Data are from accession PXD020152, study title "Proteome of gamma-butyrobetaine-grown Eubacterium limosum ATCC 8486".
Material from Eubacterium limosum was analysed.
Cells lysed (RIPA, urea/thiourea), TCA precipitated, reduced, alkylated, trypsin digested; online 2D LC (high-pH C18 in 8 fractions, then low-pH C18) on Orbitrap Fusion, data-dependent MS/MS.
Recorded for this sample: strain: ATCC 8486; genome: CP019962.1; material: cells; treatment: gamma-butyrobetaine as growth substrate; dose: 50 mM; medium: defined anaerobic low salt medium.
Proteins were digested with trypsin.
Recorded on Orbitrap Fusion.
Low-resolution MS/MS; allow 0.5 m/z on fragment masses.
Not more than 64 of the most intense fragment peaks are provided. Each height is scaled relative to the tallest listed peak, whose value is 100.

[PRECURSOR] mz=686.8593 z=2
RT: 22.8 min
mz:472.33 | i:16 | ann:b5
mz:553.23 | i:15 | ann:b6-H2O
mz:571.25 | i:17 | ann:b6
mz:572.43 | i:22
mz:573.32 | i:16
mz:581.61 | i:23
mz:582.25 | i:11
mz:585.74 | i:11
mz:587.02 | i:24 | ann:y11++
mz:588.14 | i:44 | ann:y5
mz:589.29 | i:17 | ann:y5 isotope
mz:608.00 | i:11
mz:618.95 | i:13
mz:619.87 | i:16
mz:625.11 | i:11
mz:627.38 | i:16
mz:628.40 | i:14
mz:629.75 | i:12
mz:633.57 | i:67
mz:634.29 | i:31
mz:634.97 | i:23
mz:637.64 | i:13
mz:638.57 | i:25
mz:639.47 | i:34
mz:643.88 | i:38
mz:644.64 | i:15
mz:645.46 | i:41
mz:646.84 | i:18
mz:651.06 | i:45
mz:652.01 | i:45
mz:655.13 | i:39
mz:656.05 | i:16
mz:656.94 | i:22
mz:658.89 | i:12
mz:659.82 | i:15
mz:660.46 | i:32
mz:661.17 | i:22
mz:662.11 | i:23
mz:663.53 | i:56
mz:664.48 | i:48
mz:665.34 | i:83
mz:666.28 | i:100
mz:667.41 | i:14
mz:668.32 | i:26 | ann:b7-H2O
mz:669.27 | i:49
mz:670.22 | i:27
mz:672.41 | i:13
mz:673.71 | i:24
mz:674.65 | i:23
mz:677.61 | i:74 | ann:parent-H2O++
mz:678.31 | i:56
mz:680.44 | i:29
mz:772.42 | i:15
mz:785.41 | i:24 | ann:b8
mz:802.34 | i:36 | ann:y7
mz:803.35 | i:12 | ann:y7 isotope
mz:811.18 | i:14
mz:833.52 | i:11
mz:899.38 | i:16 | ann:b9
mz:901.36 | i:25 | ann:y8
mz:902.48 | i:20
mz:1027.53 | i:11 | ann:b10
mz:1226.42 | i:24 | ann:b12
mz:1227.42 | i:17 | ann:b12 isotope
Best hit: TVEAAVDVNQAQK 99%
PTMs: none; Molecular formula: C57H97N17O22; Theoretical neutral mass: 1371.6994 Da; From protein: UDP-glucose 6-dehydrogenase (B2M23_18690, A0AAC9W4R6); Protein positions: 282-294; Species: Eubacterium limosum; Observed mass: 1371.704 Da